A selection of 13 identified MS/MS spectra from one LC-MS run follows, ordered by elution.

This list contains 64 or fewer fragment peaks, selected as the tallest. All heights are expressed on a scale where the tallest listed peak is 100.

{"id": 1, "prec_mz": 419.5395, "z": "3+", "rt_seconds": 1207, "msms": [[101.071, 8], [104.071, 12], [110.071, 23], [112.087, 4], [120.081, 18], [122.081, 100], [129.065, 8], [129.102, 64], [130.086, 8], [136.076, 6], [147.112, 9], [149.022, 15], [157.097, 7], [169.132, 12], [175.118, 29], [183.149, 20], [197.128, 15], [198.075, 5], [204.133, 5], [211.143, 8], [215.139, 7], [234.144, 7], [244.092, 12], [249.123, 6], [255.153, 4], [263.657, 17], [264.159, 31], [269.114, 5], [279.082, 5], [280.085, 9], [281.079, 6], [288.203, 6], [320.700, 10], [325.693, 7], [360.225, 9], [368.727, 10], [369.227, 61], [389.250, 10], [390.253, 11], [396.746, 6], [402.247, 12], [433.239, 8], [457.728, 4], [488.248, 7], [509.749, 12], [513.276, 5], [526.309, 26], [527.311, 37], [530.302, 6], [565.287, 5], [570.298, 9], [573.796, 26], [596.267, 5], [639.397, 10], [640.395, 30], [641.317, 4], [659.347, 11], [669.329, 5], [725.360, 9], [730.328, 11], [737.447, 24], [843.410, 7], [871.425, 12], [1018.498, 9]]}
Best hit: VGADAVC[+71.0371]HGATGK
Confidence: 0.90
Peak labels: 129.10 a2 | 110.07 H immonium | 570.30 y6 | 147.11 y1 | 130.09 y1-NH3 | 433.24 y5 | 157.10 b2 | 843.41 y8 | 204.13 y2 | 457.73 y9^2

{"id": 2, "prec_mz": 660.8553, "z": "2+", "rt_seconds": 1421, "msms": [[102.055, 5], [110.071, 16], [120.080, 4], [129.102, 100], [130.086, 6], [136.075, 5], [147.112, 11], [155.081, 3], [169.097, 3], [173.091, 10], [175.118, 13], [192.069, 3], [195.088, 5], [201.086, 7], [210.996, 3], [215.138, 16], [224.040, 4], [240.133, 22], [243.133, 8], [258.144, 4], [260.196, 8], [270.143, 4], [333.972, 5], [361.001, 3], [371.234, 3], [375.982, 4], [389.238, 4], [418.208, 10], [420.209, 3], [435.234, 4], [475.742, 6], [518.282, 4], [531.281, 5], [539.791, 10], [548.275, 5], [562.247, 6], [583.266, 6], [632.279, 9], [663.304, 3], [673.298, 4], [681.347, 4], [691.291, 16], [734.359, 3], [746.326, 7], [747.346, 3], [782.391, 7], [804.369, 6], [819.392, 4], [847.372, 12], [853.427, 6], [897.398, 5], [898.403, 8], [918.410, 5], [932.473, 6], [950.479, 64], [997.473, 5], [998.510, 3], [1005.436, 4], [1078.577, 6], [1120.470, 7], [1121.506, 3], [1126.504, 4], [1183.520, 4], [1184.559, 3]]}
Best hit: LEKPATYEEIK
Confidence: 0.99
Calculated mass: 1319.6973 Da
Error: -0.9 ppm
Explained intensity: 58%
Peak labels: 129.10 y1-H2O | 950.48 y8 | 691.29 PATYEE internal | 215.14 a2 | 147.11 y1 | 539.79 y9^2 | 418.21 y7-H2O^2 | 243.13 b2 | 260.20 y2 | 782.39 y6 | 853.43 y7 | 475.74 y8^2 | 932.47 b8 | 562.25 PATYE internal | 1078.58 y9 | 130.09 y1-NH3 | 136.08 Y immonium | 102.06 E immonium | 531.28 y9-NH3^2 | 518.28 y4 | 270.14 PAT internal | 681.35 y5 | 389.24 y3

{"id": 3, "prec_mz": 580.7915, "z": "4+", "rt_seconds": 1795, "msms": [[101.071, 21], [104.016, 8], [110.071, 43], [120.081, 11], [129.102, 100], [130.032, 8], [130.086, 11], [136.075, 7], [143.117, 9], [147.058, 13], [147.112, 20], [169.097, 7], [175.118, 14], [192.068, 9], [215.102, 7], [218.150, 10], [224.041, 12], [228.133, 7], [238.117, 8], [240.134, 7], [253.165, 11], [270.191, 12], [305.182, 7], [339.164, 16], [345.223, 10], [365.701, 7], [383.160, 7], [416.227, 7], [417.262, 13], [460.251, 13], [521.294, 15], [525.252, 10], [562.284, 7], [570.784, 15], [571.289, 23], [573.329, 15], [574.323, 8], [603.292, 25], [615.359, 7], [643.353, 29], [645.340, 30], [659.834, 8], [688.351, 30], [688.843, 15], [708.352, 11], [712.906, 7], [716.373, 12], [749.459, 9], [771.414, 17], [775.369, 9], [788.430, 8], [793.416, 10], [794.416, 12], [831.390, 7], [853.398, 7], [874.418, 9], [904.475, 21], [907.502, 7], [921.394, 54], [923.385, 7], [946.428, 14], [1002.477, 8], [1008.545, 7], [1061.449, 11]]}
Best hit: IRFPEQC[+71.0371]GIGVKPC[+71.0371]SEEGTK
Confidence: 0.90
Peak labels: 129.10 y1-H2O | 921.39 y8 | 688.35 y13^2 | 643.35 b5 | 603.29 y11^2 | 101.07 Q immonium | 147.11 y1 | 771.41 b6 | 417.26 b3 | 270.19 b2 | 120.08 F immonium | 253.17 b2-NH3 | 130.09 y1-NH3 | 525.25 y9^2 | 775.37 y14^2 | 659.83 y12^2 | 1002.48 b8 | 305.18 y3 | 228.13 GIG internal | 615.36 a5

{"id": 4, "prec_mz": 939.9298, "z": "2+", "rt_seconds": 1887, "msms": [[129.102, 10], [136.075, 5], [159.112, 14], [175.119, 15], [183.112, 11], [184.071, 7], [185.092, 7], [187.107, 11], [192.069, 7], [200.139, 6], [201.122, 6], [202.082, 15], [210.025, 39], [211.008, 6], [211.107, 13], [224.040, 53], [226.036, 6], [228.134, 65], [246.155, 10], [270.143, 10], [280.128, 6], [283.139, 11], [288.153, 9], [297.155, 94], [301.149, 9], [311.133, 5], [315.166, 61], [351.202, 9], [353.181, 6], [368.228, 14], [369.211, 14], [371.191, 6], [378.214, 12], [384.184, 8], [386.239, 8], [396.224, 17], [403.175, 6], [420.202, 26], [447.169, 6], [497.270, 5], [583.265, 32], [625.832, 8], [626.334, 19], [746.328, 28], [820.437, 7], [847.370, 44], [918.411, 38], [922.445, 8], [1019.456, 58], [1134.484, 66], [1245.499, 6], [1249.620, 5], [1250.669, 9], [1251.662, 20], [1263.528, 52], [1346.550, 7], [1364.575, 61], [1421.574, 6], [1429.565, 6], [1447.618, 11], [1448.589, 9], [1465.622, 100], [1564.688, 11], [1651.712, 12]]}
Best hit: LNSVTTEDTATYYC[+71.0371]AR
Confidence: 0.90
Peak labels: 1465.62 y12 | 297.16 b3-H2O | 1134.48 y9 | 228.13 b2 | 1364.58 y11 | 315.17 b3 | 1019.46 y8 | 1263.53 y10 | 847.37 y6 | 918.41 y7 | 583.27 y4 | 746.33 y5 | 420.20 y3 | 396.22 b4-H2O | 175.12 y1 | 202.08 NS internal | 159.11 SV-CO internal | 211.11 b2-NH3 | 1651.71 y14 | 183.11 VT-H2O internal | 1564.69 y13 | 1447.62 y12-H2O | 187.11 SV internal | 283.14 NSV-H2O internal | 246.16 y2 | 270.14 SVT-H2O internal | 301.15 NSV internal | 1448.59 y12-NH3 | 288.15 SVT internal | 184.07 NS-H2O internal | 201.12 VT internal | 403.18 y3-NH3 | 447.17 TTED internal | 200.14 a2 | 497.27 b5-H2O | 136.08 Y immonium

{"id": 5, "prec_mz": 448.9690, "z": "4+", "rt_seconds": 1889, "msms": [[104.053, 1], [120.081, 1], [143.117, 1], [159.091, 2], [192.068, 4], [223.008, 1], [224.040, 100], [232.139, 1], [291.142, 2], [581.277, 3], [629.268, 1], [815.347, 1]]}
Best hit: MDRPEWIAVNPHDGR
Confidence: 0.90
Calculated mass: 1791.8475 Da
Error: -0.3 ppm
Explained intensity: 9%
Peak labels: 581.28 y5 | 159.09 W immonium | 291.14 y5^2 | 629.27 b5 | 232.14 y2 | 815.35 b6 | 104.05 M immonium

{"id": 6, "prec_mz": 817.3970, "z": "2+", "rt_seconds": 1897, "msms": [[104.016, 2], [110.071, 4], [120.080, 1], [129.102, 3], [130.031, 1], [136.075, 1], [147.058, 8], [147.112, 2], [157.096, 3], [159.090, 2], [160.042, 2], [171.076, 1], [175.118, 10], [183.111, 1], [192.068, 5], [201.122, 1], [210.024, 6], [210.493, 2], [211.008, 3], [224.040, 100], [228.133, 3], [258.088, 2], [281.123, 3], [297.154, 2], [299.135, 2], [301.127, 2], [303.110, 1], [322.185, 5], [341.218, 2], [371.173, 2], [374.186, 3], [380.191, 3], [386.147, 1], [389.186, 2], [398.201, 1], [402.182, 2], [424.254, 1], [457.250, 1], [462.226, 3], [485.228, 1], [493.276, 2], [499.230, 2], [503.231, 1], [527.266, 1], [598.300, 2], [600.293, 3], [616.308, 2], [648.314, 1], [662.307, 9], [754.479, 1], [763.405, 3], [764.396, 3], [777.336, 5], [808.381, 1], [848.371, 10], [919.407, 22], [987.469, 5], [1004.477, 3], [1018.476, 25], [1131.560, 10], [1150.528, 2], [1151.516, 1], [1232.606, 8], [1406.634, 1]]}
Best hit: VGAC[+71.0371]TIVAADAETADR
Confidence: 0.90
Peak labels: 1018.48 y10 | 919.41 y9 | 175.12 y1 | 1131.56 y11 | 848.37 y8 | 662.31 y6 | 1232.61 y12 | 777.34 y7 | 462.23 y4 | 157.10 b2 | 228.13 b3 | 129.10 a2 | 374.19 a4 | 371.17 C[+71.0371]TI-H2O internal | 598.30 b6-H2O | 389.19 C[+71.0371]TI internal | 616.31 b6 | 402.18 b4 | 503.23 b5 | 808.38 precursor-H2O^2 | 303.11 GAC[+71.0371] internal

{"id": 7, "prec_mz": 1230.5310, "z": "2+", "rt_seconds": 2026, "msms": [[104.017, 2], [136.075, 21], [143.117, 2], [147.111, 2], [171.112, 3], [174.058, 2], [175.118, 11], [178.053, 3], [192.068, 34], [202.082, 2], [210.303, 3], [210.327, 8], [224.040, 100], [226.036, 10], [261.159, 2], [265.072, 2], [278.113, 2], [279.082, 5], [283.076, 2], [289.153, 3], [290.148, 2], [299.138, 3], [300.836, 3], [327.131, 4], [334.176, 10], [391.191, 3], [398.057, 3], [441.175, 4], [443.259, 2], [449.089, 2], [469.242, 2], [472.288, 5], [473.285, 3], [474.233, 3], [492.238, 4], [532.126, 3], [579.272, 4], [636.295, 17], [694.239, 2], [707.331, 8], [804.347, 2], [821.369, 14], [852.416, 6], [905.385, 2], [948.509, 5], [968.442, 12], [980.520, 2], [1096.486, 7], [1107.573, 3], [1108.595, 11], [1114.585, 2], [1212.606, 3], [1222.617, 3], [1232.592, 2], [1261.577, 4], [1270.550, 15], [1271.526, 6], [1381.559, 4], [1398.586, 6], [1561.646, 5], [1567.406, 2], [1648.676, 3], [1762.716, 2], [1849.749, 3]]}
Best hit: AVYYNSNSYQC[+71.0371]QFNAGSTTDR
Confidence: 0.90
Peak labels: 136.08 Y immonium | 636.30 y6 | 1270.55 y11 | 821.37 y8 | 968.44 y9 | 175.12 y1 | 334.18 b3 | 707.33 y7 | 1096.49 y10 | 1398.59 y12 | 1561.65 y13 | 441.18 YYN internal | 1381.56 y12-NH3 | 492.24 y4 | 579.27 y5 | 1648.68 y14 | 171.11 b2 | 1849.75 y16 | 474.23 y4-H2O | 391.19 y3 | 1762.72 y15 | 143.12 a2 | 290.15 y2 | 804.35 y8-NH3

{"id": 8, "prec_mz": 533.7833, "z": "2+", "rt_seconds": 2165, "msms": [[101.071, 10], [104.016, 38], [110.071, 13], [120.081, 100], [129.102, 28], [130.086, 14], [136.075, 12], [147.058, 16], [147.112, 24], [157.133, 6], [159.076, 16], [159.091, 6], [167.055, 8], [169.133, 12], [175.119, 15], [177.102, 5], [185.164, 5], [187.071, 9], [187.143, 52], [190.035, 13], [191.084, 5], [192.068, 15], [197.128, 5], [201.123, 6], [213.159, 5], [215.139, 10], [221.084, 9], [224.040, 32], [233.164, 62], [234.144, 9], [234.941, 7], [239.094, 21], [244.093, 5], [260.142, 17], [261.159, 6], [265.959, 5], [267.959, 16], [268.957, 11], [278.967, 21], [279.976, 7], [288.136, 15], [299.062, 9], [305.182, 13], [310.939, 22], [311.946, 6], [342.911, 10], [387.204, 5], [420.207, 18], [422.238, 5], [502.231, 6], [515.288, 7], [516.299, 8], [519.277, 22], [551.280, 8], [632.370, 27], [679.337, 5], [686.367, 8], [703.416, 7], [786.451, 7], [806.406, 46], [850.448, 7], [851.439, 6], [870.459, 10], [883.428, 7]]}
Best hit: FIC[+71.0371]IVDASK
Confidence: 0.90
Peak labels: 120.08 F immonium | 233.16 a2 | 806.41 y7 | 129.10 y1-H2O | 147.11 y1 | 519.28 y5 | 420.21 y4 | 260.14 y5^2 | 130.09 y1-NH3 | 305.18 y3 | 234.14 y2 | 261.16 b2 | 502.23 C[+71.0371]IVD internal | 387.20 C[+71.0371]IV internal

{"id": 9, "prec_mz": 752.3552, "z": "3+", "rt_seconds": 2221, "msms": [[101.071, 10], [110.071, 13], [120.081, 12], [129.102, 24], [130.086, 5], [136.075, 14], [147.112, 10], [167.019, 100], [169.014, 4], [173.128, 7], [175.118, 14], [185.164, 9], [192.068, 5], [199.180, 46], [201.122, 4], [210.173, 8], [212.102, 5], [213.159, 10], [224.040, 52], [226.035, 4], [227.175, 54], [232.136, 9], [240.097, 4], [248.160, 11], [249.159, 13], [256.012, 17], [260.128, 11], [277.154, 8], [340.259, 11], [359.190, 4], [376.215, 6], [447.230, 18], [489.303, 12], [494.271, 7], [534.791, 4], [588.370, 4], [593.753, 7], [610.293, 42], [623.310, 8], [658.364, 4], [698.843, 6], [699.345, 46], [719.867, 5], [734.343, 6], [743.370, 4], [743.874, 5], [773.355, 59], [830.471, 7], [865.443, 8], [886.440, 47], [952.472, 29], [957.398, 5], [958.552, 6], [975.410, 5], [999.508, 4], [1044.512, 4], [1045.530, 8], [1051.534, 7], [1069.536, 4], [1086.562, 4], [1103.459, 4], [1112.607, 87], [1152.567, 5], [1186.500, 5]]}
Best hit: FATTHGDSSAQTVSLEEYVGR
Confidence: 0.99
Calculated mass: 2254.0502 Da
Error: -2.9 ppm
Explained intensity: 18%
Peak labels: 952.47 y8 | 175.12 y1 | 136.08 Y immonium | 110.07 H immonium | 120.08 F immonium | 101.07 Q immonium | 232.14 y2 | 865.44 y7 | 623.31 y5 | 494.27 y4 | 1051.53 y9 | 593.75 b12-H2O^2 | 734.34 y6-H2O | 1152.57 y10 | 719.87 y13^2 | 957.40 b10-H2O | 1186.50 b12-H2O | 975.41 b10 | 1103.46 b11

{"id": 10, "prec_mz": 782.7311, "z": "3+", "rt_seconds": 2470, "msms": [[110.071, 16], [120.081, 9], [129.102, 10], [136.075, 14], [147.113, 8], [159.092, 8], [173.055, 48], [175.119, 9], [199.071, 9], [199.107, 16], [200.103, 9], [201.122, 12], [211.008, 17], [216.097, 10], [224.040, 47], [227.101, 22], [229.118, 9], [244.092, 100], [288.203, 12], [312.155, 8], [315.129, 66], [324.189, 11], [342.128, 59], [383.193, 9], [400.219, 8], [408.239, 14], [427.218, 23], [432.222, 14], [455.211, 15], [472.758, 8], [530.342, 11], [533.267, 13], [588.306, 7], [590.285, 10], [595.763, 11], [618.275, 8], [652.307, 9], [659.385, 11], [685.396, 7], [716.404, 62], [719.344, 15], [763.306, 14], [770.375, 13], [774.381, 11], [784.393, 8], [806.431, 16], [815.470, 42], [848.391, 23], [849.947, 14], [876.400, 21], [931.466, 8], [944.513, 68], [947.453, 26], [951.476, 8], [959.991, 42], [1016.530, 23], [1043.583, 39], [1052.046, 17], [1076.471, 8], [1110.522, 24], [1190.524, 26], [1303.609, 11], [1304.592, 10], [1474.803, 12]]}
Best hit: DGAALGYSHGFNIVEVGEQVRK
Confidence: 0.99
Calculated mass: 2345.1764 Da
Error: -2.1 ppm
Explained intensity: 62%
Peak labels: 244.09 b3 | 944.51 y8 | 315.13 b4 | 716.40 y6 | 173.06 b2 | 815.47 y7 | 959.99 y17^2 | 1043.58 y9 | 1190.52 b12 | 1016.53 y18^2 | 1052.05 y19^2 | 806.43 y14^2 | 110.07 H immonium | 136.08 Y immonium | 849.95 y15^2 | 432.22 GFNI internal | 408.24 y7^2 | 1474.80 y13 | 201.12 VE-CO internal | 659.39 y5 | 530.34 y4 | 595.76 b12^2 | 1303.61 b13 | 129.10 y1-H2O | 216.10 a3 | 120.08 F immonium | 652.31 b13^2 | 229.12 VE internal | 200.10 GAA internal | 931.47 y16^2 | 951.48 y17-NH3^2 | 1076.47 b11 | 472.76 y8^2 | 147.11 y1

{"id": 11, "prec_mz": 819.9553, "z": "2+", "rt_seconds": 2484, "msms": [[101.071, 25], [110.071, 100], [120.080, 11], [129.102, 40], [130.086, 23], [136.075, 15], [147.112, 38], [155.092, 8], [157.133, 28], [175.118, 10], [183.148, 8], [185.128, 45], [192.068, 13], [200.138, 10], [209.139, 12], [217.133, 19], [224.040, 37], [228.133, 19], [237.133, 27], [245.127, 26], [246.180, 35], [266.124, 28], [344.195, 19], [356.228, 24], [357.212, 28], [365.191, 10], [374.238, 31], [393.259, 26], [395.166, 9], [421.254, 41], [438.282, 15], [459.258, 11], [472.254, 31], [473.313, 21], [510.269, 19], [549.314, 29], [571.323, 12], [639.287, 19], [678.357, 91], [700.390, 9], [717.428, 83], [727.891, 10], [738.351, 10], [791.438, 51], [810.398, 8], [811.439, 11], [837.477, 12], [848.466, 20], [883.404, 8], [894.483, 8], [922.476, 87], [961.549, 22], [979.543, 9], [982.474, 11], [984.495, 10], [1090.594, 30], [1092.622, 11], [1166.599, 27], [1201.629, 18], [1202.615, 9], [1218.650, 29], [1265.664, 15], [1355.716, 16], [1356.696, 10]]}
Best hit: AIVHQELMPFVQVK
Confidence: 0.99
Calculated mass: 1637.8963 Da
Error: -0.2 ppm
Explained intensity: 83%
Peak labels: 110.07 H immonium | 678.36 b6 | 922.48 b8 | 717.43 y6 | 791.44 b7 | 185.13 b2 | 421.25 b4 | 129.10 y1-H2O | 147.11 y1 | 246.18 y2 | 374.24 y3 | 472.25 PFVQ internal | 1090.59 y9 | 1218.65 y10 | 549.31 b5 | 157.13 a2 | 266.12 HQ internal | 357.21 y3-NH3 | 1166.60 b10 | 237.13 VH internal | 245.13 PF internal | 393.26 a4 | 101.07 Q immonium | 356.23 y3-H2O | 130.09 y1-NH3 | 961.55 y8 | 848.47 y7 | 344.20 PFV internal | 228.13 VQ internal | 217.13 PF-CO internal | 510.27 b9^2 | 1201.63 y10-NH3 | 1355.72 y11 | 1265.66 b11 | 209.14 VH-CO internal | 571.32 PFVQV internal | 120.08 F immonium | 811.44 precursor-NH3^2 | 727.89 y12^2 | 200.14 VQ-CO internal | 365.19 VHQ internal | 395.17 HQE internal | 894.48 a8

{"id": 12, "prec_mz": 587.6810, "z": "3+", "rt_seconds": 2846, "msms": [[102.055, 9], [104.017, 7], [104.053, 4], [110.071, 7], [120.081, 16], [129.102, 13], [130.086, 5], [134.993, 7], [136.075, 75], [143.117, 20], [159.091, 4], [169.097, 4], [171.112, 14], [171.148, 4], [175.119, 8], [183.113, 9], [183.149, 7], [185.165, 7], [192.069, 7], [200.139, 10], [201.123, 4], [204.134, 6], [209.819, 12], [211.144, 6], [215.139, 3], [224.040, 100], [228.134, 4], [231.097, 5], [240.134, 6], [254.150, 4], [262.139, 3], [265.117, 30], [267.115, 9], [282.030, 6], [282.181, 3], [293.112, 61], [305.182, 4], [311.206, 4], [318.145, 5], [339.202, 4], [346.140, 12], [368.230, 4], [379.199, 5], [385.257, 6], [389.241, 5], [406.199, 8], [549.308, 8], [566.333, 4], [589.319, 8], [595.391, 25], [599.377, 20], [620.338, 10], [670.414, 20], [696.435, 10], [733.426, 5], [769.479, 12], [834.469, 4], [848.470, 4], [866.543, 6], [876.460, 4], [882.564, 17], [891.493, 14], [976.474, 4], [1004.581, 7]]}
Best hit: QVPAAVVTEGITPLPIR
Confidence: 0.90
Calculated mass: 1760.0196 Da
Error: +0.9 ppm
Explained intensity: 14%
Peak labels: 595.39 y5 | 200.14 a2 | 696.44 y6 | 102.06 E immonium | 175.12 y1 | 549.31 b6-NH3 | 385.26 y3 | 866.54 y8 | 379.20 b4-NH3 | 566.33 b6 | 228.13 b2 | 368.23 y3-NH3

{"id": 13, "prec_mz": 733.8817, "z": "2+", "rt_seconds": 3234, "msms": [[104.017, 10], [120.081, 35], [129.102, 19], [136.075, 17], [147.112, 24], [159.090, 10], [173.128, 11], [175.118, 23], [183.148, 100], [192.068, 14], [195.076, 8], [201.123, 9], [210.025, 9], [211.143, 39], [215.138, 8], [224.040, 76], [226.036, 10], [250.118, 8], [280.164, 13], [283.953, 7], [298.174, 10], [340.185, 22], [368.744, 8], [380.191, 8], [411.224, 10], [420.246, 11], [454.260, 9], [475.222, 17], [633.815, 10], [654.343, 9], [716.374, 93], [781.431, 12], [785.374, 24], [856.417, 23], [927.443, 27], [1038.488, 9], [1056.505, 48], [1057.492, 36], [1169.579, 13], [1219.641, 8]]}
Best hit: LSPIEAAMSFTTAK
Confidence: 0.99
Calculated mass: 1465.7487 Da
Error: +0.1 ppm
Explained intensity: 38%
Peak labels: 1056.51 y10 | 120.08 F immonium | 927.44 y9 | 147.11 y1 | 785.37 y7 | 856.42 y8 | 340.19 PIE internal | 129.10 y1-H2O | 1169.58 y11 | 280.16 b3-H2O | 173.13 a2 | 420.25 y4 | 411.22 PIEA internal | 633.82 y12^2 | 298.17 b3 | 654.34 y6 | 201.12 b2 | 1038.49 y10-H2O

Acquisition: The sample was digested using trypsin. Acquisition was done on Q Exactive HF.